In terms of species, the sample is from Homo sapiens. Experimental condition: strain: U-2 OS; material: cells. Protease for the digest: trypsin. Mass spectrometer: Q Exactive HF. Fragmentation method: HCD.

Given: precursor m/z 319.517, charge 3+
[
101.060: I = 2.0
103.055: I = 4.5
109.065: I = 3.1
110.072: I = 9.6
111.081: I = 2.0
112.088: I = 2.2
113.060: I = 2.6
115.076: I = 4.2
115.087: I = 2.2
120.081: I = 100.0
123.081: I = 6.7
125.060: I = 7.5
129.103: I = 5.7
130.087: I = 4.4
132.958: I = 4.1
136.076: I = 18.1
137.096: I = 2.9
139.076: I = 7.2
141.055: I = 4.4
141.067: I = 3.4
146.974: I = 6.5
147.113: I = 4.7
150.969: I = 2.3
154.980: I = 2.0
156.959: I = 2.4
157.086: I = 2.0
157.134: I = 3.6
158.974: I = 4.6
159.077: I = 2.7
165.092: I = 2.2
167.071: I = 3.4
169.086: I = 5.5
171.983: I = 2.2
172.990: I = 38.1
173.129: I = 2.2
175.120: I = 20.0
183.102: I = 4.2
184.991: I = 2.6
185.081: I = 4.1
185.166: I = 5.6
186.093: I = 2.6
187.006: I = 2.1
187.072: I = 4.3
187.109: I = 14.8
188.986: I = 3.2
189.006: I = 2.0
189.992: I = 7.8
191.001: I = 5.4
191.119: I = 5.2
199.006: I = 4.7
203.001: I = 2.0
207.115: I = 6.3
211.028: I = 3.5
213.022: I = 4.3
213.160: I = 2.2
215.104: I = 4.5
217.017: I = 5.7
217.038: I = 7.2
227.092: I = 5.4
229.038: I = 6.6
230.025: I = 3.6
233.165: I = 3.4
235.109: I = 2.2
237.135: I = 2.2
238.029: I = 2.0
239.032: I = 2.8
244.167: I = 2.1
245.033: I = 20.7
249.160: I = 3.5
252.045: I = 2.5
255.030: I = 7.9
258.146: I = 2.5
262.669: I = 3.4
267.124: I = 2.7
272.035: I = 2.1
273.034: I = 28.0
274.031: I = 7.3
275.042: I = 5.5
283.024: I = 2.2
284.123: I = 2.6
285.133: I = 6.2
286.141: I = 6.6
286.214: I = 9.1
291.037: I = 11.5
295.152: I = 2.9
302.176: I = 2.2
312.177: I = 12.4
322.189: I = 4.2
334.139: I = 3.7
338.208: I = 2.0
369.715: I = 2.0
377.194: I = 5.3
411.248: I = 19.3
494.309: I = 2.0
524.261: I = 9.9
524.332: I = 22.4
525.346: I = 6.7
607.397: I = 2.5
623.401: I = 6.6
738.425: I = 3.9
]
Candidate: FADVLVHR, probability 99%
Modified residues: none | Formula: C44H69N13O11 | Explained intensity: 33% | Cleavages seen: 6 of 7 | Protein's organism: Homo sapiens | Observed mass: 955.529 Da | Stretches of unproven order: F1-A2
Fragment ions:
m/z 175.120: y1
m/z 312.177: y2
m/z 411.248: y3
m/z 524.332: y4
m/z 262.669: y4++
m/z 623.401: y5
m/z 738.425: y6
m/z 369.715: y6++
m/z 334.139: b3
m/z 295.152: y2-NH3
m/z 191.119: a2
m/z 286.141: int(ADV)
m/z 110.072: imm H
m/z 112.088: imm R-NH3
m/z 120.081: imm F